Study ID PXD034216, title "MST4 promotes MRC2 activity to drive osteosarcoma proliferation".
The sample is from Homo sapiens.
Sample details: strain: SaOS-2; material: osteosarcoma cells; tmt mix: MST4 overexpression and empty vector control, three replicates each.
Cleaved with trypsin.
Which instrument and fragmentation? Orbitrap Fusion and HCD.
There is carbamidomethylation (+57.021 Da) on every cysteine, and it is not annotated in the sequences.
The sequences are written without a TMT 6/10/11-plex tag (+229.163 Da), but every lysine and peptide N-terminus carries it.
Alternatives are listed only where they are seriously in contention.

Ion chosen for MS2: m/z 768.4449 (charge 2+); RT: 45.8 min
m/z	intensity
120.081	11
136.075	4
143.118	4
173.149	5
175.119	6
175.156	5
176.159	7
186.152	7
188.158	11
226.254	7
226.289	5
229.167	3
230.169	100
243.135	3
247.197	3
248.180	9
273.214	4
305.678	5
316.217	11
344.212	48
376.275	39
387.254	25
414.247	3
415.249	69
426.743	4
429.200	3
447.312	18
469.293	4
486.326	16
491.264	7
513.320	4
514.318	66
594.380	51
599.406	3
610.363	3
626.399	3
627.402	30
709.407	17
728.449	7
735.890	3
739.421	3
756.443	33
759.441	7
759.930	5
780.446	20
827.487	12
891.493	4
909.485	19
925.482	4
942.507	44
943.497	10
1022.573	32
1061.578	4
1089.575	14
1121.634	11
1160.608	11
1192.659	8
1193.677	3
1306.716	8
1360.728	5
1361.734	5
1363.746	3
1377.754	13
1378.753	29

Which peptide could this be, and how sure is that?
NAVLEADFAK
Estimated confidence: near certain
Next best: nothing close

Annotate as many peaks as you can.
cleaved tag 230.169
b(2) 415.249
b(3) 514.318
y(3) 594.380
b(1) 344.212
b(7) 942.507
y(1) 376.275
b(5) 756.443
y(7) 1022.573
b(4) 627.402
a(2) 387.254
y(5) 780.446
y(6) 909.485
y(2) 447.312
y(4) 709.407
a(3) 486.326
b(8) 1089.575
b(6) 827.487
y(8) 1121.634
a(1) 316.217
b(9) 1160.608
immonium F 120.081
a(5) 728.449
prec-H2O++ 759.441
prec-NH3++ 759.930
a(8) 1061.578
b(7)-NH3 925.482
LEAD internal 429.200
LE internal 243.135
a(4) 599.406
b(5)-NH3 739.421

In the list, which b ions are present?
b1, b2, b3, b4, b5, b6, b7, b8 and b9.

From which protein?
Proteasome subunit beta type-7 (PSMB7, Q99436), residues 22 to 31.

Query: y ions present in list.
y1, y2, y3, y4, y5, y6, y7 and y8.

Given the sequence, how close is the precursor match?
The theoretical value, m/z 768.4453, yields a relative error of -0.5 ppm.